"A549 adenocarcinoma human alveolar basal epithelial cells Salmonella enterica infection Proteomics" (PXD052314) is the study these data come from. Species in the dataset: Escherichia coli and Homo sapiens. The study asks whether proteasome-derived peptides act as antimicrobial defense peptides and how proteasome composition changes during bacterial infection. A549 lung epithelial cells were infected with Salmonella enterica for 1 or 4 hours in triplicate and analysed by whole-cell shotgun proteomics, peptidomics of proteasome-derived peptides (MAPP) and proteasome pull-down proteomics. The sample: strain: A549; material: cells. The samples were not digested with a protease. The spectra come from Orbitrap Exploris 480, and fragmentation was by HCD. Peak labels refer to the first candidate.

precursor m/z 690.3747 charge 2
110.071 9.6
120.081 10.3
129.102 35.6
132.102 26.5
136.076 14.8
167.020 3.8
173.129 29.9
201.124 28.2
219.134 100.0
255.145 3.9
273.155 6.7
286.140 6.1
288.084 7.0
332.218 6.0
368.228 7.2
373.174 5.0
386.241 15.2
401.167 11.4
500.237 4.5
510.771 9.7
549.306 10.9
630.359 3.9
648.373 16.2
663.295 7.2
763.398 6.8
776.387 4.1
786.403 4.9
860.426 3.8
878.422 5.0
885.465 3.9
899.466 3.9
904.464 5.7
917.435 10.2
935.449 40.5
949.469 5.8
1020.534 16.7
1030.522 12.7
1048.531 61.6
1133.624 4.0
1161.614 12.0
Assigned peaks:
132.10 → y1
219.13 → y2
332.22 → y3
273.16 → b3
386.24 → b4
549.31 → b5
648.37 → b6
763.40 → b7
878.42 → b8
935.45 → b9
1048.53 → b10
1161.61 → b11
201.12 → y2-H2O
255.15 → b3-H2O
368.23 → b4-H2O
630.36 → b6-H2O
917.44 → b9-H2O
1030.52 → b10-H2O
1020.53 → a10
1133.62 → a11
286.14 → int. DGL
288.08 → int. DDG
401.17 → int. DDGL
136.08 → immonium Y
Putative peptide: GSKIYVDDGLISL
Confidence: 0.99
Mods: none
Error: +0.3 ppm
Share of listed intensity explained: 75%
Cleavages seen: 10 of 12
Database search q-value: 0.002
Precursor neutral mass: 1378.735 Da
Residues whose order the peaks leave open: G1-K3